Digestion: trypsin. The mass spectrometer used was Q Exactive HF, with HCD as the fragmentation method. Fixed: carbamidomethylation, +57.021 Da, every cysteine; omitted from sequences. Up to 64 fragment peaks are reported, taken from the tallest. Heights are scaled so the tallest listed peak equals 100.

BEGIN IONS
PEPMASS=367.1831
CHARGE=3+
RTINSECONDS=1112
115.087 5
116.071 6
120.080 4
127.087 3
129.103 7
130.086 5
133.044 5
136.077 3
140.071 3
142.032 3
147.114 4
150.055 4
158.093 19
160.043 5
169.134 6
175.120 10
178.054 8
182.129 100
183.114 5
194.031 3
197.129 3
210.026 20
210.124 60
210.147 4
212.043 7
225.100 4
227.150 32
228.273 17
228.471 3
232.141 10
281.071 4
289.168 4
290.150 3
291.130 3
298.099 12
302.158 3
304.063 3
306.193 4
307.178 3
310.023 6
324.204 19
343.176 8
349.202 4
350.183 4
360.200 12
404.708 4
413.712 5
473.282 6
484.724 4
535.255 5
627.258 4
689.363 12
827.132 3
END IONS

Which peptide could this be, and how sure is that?
LCHSEIQGR
Confidence: near certain, 99%

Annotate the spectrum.
158.093 y1-NH3+, 360.200 y3+, 689.363 y6+, 232.141 y2+, 175.120 y1+, 343.176 y3-NH3+, 473.282 y4+, 413.712 y7++, 133.044 immonium C(cam), 627.258 b5+, 484.724 y8-H2O++, 404.708 y7-H2O++

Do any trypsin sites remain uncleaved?
None were missed.

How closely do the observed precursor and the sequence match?
The m/z calculates to 367.1820, so the error is +3.1 ppm.

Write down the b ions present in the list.
b5.

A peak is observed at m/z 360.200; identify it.
Peak m/z 360.200 -> y3+: the last 3 residues (QGR), charge 1+.